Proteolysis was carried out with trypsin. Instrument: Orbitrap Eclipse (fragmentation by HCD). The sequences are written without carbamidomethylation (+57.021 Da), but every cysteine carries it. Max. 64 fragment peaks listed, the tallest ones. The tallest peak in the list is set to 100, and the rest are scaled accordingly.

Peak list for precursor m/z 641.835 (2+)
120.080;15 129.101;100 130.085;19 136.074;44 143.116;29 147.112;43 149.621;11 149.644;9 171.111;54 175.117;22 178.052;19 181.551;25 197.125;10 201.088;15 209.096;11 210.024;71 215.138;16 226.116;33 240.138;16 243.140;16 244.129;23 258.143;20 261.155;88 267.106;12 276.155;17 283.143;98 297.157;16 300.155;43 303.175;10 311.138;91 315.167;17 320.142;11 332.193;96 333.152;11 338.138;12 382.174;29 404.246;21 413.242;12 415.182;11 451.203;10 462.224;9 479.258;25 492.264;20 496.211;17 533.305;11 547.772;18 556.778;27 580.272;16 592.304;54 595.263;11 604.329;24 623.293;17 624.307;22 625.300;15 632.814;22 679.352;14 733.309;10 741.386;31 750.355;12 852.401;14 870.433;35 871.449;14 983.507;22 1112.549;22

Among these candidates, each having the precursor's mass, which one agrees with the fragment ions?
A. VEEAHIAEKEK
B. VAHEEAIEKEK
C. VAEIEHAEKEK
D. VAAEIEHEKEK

VAEIEHAEKEK, labeled C. In terms of matched b and y ions, the counts are 6 for A, 7 for B, 15 for C and 7 for D.

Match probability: 0.99
Ion assignments: 129.10: y1-18; 130.09: y1-17; 143.12: a2; 147.11: y1; 171.11: b2; 258.14: y2-18; 276.16: y2; 300.16: b3; 404.25: y3; 413.24: b4; 492.26: y8(2+); 547.77: y9-18(2+); 556.78: y9(2+); 592.30: y10(2+); 604.33: y5; 679.35: b6; 741.39: y6; 870.43: y7; 983.51: y8; 1112.55: y9